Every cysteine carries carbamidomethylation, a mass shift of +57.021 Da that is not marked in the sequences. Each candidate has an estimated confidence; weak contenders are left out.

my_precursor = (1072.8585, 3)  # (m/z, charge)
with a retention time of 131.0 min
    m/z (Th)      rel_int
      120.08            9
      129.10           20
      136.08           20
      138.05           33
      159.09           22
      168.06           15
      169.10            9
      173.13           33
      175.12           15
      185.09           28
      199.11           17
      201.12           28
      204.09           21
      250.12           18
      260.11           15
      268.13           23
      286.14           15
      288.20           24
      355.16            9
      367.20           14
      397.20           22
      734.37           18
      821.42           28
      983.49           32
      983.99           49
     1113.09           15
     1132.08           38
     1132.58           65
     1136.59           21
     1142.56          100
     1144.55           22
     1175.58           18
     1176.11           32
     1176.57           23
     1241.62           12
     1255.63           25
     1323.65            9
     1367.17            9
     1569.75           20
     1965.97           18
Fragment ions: 175.12 (y1 +R); 288.20 (y2 +L); 734.37 (y6); 821.42 (y7 +S); 1142.56 (y10 +PSH); 1255.63 (y11 +L); 1569.75 (y13 +WQ); 1965.97 (y17); 983.49 (y17++); 1132.08 (y20++ +PSL); 1175.58 (y21++ +S); 201.12 (b2 +SL); 367.20 (b4-H2O); 173.13 (a2); 169.10 (internal PA); 185.09 (internal SP); 199.11 (internal PT); 268.13 (internal SPT-H2O); 286.14 (internal SPT); 397.20 (internal PALD); 136.08 (imm. Y); 159.09 (imm. W); 983.99 (y17++ isotope); 1132.58 (y20++ isotope)
Candidate sequences:
#1 SLSPTSYMSPSLPALDWQLPSHSGPYELR, 90%
Chemical formula: C145H218N36O45S | Theoretical neutral mass: 3215.5598 Da | Mass error: -1.9 ppm | Matched intensity: 71% | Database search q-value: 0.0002 | Protein: Nuclear factor of activated T-cells, cytoplasmic 1 (Nfatc1, O88942) | Protein positions: 402-430 | Protein's organism: Mus musculus | Measured neutral mass: 3215.554 Da

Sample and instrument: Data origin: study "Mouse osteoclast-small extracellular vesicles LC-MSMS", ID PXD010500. The sample was obtained from Mus musculus. The sample: strain: RAW264.7; material: small extracellular vesicles from maturing osteoclasts; treatment: RANKL 100 ng/mL and M-CSF 10 ng/mL; medium: alpha-MEM with 10% FBS; extract: 100,000 g pellet, tryptic digest. The proteins underwent trypsin digestion. The measurements were made on Q Exactive.